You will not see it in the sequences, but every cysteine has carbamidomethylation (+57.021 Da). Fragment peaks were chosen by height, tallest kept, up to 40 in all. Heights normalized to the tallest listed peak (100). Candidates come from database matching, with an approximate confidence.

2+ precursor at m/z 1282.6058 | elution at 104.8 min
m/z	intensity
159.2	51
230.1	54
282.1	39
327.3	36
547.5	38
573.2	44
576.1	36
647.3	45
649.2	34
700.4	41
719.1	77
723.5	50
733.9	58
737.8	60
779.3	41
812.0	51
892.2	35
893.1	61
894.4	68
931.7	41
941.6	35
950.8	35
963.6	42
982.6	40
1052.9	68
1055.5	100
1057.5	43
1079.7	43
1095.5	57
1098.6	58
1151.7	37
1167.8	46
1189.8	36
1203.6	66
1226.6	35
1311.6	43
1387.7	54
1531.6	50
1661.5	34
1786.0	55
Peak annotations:
159.2,imm. W
647.3,b5-H2O
779.3,b6
892.2,y8
950.8,y17(2+)
1055.5,y9
1167.8,y20(2+)
1387.7,y12
1786.0,y16
Top candidate: TEWFTNPTTVNAFYSSSTNQIR
Confidence: high
Competing matches: -
Formula: C114H166N30O38
Precursor mass error: -0.3 ppm
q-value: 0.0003
Source protein: Phosphate-regulating neutral endopeptidase PHEX isoform X1 (phex, A0AC58IPQ3)
Residues: 524-545

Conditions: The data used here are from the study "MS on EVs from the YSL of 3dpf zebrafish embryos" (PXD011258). Sample from Danio rerio. Conditions of this sample: material: extracellular vesicles. The protein sample was treated with trypsin for digestion. Which instrument and fragmentation? LTQ Orbitrap and HCD. MS2 resolution: low (0.5 m/z tolerance).